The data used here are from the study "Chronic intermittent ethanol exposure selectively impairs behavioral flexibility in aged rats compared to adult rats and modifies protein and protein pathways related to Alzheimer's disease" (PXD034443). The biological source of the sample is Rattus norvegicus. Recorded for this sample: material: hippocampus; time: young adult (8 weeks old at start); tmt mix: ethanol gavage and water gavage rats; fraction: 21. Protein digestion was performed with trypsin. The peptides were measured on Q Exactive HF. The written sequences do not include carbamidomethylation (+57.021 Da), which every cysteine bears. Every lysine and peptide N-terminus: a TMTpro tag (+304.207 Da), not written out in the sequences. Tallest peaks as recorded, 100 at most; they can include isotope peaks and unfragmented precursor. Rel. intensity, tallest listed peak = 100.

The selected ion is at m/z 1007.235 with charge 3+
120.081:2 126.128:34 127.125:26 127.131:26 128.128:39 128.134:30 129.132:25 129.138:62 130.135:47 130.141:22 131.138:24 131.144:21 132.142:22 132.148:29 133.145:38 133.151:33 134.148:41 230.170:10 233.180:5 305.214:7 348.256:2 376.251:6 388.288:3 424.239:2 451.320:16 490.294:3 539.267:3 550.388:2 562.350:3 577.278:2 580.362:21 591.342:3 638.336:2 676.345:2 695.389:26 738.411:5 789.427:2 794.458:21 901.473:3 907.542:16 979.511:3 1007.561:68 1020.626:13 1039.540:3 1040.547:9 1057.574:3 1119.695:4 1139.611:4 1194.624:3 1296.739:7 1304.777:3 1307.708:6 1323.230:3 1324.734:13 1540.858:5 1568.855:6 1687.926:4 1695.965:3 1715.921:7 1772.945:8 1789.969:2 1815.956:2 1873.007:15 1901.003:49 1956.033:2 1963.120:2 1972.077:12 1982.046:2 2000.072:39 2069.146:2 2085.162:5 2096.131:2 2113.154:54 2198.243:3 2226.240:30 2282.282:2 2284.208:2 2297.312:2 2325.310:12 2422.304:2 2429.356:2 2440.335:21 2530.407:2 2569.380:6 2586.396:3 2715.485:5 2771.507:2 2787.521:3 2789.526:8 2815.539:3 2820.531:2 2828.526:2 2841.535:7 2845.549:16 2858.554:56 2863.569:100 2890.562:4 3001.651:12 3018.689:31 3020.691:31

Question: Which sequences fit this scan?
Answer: ANTFYRPGLPFFGQVLLVDEK
How sure: 99%

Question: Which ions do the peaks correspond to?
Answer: F immonium 120.081, reporter 126.128, reporter 127.125, reporter 127.131, reporter 128.128, reporter 128.134, reporter 129.132, reporter 129.138, reporter 130.135, reporter 130.141, reporter 131.138, reporter 131.144, reporter 132.142, reporter 132.148, reporter 133.145, reporter 133.151, reporter 134.148, whole tag 305.214, a1 348.256, b1 376.251, y1 451.320, b2 490.294, y2-H2O 562.350, internal PFFGQ 577.278, y2 580.362, b3 591.342, internal PFFGQV 676.345, y3 695.389, b4 738.411, y4 794.458, b5 901.473, y5 907.542, y6 1020.626, b6-NH3 1040.547, b6 1057.574, y7 1119.695, b8-NH3 1194.624, a9 1296.739, y9 1304.777, b9-NH3 1307.708, b9 1324.734, a11 1540.858, b11 1568.855, a12 1687.926, y12 1695.965, b12 1715.921, b13 1772.945, a14 1873.007, b14 1901.003, y15 1963.120, a15 1972.077, b15-H2O 1982.046, b15 2000.072, a16 2085.162, b16-NH3 2096.131, b16 2113.154, a17 2198.243, b17 2226.240, y17 2282.282, a18 2297.312, b18 2325.310, b19-H2O 2422.304, y18 2429.356, b19 2440.335, y19 2530.407, b20 2569.380

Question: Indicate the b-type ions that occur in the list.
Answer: b1, b2, b3, b4, b5, b6, b9, b11, b12, b13, b14, b15, b16, b17, b18, b19 and b20.

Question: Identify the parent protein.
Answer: Alpha-1-macroglobulin (A1m, Q63041), residues 354 to 374 (shared; other genes: 1).